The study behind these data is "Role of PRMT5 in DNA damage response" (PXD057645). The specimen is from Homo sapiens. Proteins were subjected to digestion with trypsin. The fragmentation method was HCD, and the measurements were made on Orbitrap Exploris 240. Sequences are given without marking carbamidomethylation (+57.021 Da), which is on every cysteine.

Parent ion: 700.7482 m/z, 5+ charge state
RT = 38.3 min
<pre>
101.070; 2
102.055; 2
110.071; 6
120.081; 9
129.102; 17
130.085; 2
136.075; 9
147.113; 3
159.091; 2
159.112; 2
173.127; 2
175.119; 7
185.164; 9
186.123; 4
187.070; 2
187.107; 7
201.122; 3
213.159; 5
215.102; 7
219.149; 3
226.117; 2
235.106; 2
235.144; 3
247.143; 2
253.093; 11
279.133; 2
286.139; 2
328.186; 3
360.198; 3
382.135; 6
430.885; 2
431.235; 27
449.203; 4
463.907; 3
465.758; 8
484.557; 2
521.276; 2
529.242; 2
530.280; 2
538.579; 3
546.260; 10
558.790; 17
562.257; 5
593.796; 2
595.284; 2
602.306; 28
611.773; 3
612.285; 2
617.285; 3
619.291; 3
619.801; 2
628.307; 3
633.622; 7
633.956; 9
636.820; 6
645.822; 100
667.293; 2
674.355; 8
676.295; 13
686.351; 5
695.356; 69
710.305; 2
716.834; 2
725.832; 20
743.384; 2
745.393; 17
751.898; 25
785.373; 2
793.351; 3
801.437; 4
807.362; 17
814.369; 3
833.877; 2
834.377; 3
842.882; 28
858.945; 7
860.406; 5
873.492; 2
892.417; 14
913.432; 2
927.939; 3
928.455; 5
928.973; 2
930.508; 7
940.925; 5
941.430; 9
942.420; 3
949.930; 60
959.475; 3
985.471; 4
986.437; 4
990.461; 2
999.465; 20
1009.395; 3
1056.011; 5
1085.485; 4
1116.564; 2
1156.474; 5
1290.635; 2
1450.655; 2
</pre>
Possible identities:
- DHEKAEFEVHEVYAVDVLVSSGEGKAKDAGQR | almost certain
Mods: none | Monoisotopic mass: 3498.7015 Da | Mass error: +0.9 ppm | Explained intensity: 87% | Protein: Proliferation-associated protein 2G4 (PA2G4, Q9UQ80) | Location: 212-243 | Residues whose order the peaks leave open: D1-H2, K4-E6, F7-V9, G30-Q31
Peak annotations: Imm-Q at 101.070, Imm-E at 102.055, Imm-H at 110.071, Imm-F at 120.081, Imm-Y at 136.075, internal-VS-28 at 159.112, y1 at 175.119, internal-VL-28 at 185.164, internal-GK at 186.123, internal-GE at 187.070, internal-VS at 187.107, internal-VL at 213.159, internal-VD at 215.102, internal-YA at 235.106, b2 at 253.093, internal-AVD at 286.139, internal-DVL at 328.186, y3 at 360.198, b3 at 382.135, y13^3+ at 430.885, y4 at 431.235, internal-YAVD at 449.203, y14^3+ at 463.907, y9^2+ at 465.758, y10-18^2+ at 521.276, internal-HEVY at 529.242, y10^2+ at 530.280, b13^3+ at 538.579, y5 at 546.260, y11^2+ at 558.790, b14^3+ at 562.257, y12-17^2+ at 593.796, b15^3+ at 595.284, y12^2+ at 602.306, b10^2+ at 611.773, b16^3+ at 633.622, b16^3+ 13C at 633.956, y13-18^2+ at 636.820, y13^2+ at 645.822, b11-18^2+ at 667.293, y6 at 674.355, b11^2+ at 676.295, y14-18^2+ at 686.351, y14^2+ at 695.356, b6 at 710.305, b12-18^2+ at 716.834, b12^2+ at 725.832, y15-17^2+ at 743.384, y7 at 745.393, y15^2+ at 751.898, y16^2+ at 801.437, b13^2+ at 807.362, b14-18^2+ at 833.877, b14-18^2+ 13C at 834.377, b14^2+ at 842.882, y17^2+ at 858.945, y8 at 873.492, b15^2+ at 892.417, y9 at 930.508, b16-18^2+ at 940.925, b16-18^2+ 13C at 941.430, b16^2+ at 949.930, b17-18^2+ at 990.461, b17^2+ at 999.465, b18^2+ at 1056.011, b9 at 1085.485, y11 at 1116.564, y13 at 1290.635, b12 at 1450.655